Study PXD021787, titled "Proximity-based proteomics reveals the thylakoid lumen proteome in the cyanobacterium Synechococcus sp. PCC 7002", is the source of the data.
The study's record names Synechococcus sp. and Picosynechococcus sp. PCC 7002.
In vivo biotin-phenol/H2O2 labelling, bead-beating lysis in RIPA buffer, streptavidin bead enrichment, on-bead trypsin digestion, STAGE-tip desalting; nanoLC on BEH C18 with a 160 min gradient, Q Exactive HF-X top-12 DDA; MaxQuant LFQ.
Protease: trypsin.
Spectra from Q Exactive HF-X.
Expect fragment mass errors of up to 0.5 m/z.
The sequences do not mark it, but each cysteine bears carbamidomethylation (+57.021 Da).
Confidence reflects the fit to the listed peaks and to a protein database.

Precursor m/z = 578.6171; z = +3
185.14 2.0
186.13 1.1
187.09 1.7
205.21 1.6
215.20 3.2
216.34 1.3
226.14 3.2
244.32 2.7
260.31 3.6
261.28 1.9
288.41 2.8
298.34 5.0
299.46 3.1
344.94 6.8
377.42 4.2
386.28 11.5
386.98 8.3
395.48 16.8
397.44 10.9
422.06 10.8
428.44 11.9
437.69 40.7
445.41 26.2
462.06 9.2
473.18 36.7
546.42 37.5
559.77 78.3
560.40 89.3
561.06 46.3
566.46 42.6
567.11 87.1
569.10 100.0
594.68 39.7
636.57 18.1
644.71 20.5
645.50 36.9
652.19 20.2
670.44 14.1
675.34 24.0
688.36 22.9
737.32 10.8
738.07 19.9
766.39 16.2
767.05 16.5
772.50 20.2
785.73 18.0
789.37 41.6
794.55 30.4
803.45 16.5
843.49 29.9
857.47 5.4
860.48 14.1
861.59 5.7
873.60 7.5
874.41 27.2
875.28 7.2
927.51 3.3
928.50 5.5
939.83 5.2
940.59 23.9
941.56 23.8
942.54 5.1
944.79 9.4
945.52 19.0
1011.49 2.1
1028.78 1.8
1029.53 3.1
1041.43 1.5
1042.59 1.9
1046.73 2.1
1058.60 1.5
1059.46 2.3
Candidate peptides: {"LANELM(ox)DAANETGGAIK": "99%"}
Mods: oxidation on M6
Elemental formula: C71H120N20O28S
Calculated monoisotopic mass: 1732.8302 Da
Share of listed intensity explained: 45%
Backbone bonds with an ion: 10 of 16
Source protein: Small ribosomal subunit protein uS7 (rpsG, B1XI65)
Order not shown by the fragments: L1-A2, N3-M6, G13-A15
Interpreted peaks: y2 +IK at 260.31 | y5 +GGA at 445.41 | y6 +T at 546.42 | y7 +E at 675.34 | y8 +N at 789.37 | y8 2+ at 395.48 | y9 +A at 860.48 | y11 +DA at 1046.73 | b2 +LA at 185.14 | b6 at 688.36 | b7 +D at 803.45 | b8 +A at 874.41 | b8 2+ at 437.69 | b9 +A at 945.52 | b9 2+ at 473.18 | b10 +N at 1059.46 | b11 2+ +E at 594.68 | b12 2+ +T at 645.50 | b15 2+ +GGA at 738.07 | b16 2+ +I at 794.55 | y8-H2O 2+ at 386.28 | y9-NH3 at 843.49 | y11-NH3 at 1029.53 | y15-H2O 2+ at 766.39 | b6-H2O at 670.44 | b8-NH3 at 857.47 | b9-H2O at 927.51 | b9-NH3 at 928.50 | b12-H2O 2+ at 636.57 | y9 isotope at 861.59 | b8 isotope at 875.28